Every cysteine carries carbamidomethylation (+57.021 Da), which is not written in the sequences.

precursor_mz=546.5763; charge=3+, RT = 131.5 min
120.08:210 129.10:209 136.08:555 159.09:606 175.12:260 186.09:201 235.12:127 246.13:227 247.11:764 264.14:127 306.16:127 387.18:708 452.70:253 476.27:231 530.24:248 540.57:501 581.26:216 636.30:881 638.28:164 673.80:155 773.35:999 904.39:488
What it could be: {"QYANAWMHCGMIR": 0.99}
PTMs: only the fixed ones; Chemical formula: C70H104N22O18S3; Error: +0.6 ppm; Explained intensity: 80%; Source protein: Cysteine--tRNA ligase (cysS, Q88IU4); Residues: 249-261; Taxon: Pseudomonas putida; Observed mass: 1636.707 Da
Fragment assignments:
120.08 210 ?
129.10 209 ?
136.08 555 Y immonium
159.09 606 W immonium
175.12 260 y1+
186.09 201 AN internal
235.12 127 ?
246.13 227 ?
247.11 764 ?
264.14 127 a2+
306.16 127 ?
387.18 708 y6++
452.70 253 y7++
476.27 231 y4+
530.24 248 b5-H2O+
540.57 501 prec-H2O+++
581.26 216 y9++
636.30 881 y5+
638.28 164 y10++
673.80 155 y11++
773.35 999 y6+
904.39 488 y7+

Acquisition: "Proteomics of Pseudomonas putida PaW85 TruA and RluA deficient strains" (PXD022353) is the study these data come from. In terms of species, the sample is from Pseudomonas putida KT2440. Sample details: strain: PaW85 (KT2440 isogenic); material: whole cells; genotype: wild type; medium: M9 glucose + casamino acids; time: mid-log phase. The peptides result from digestion with trypsin. Acquired on LTQ Orbitrap XL.